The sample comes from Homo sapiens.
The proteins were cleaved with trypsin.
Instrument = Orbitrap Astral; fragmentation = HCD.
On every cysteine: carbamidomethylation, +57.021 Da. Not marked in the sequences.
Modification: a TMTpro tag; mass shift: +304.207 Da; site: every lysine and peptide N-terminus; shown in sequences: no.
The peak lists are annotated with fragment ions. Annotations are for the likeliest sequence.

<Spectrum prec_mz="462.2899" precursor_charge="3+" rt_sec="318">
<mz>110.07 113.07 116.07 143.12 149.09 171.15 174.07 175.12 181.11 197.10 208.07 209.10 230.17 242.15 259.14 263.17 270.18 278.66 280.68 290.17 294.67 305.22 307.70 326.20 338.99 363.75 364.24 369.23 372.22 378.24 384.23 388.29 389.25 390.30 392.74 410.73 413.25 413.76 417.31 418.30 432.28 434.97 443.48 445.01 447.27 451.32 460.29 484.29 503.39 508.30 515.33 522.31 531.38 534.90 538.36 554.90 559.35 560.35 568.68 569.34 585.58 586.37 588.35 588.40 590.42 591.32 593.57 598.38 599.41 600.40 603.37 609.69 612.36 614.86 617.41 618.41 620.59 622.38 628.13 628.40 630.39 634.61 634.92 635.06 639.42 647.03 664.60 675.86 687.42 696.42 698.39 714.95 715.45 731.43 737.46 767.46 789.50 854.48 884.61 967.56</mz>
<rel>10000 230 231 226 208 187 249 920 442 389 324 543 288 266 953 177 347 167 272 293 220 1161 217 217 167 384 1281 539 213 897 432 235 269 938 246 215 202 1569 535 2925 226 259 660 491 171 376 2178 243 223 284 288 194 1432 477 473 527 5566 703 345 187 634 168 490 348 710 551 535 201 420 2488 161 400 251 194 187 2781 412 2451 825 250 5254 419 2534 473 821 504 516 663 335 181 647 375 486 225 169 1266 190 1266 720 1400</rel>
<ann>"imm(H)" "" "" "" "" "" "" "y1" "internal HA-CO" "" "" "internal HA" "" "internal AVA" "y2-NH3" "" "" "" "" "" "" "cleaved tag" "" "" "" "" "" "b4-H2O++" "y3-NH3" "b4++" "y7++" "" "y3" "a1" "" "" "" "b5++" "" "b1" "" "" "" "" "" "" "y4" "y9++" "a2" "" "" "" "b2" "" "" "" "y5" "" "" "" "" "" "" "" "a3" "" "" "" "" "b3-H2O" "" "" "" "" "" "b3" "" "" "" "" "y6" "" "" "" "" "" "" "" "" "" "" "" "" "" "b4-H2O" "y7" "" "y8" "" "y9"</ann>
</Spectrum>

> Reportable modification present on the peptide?
No, there is none to report.

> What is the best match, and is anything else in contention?
ILSHAVALTR (firm)

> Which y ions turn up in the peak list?
y1, y3, y4, y5, y6, y7, y8 and y9.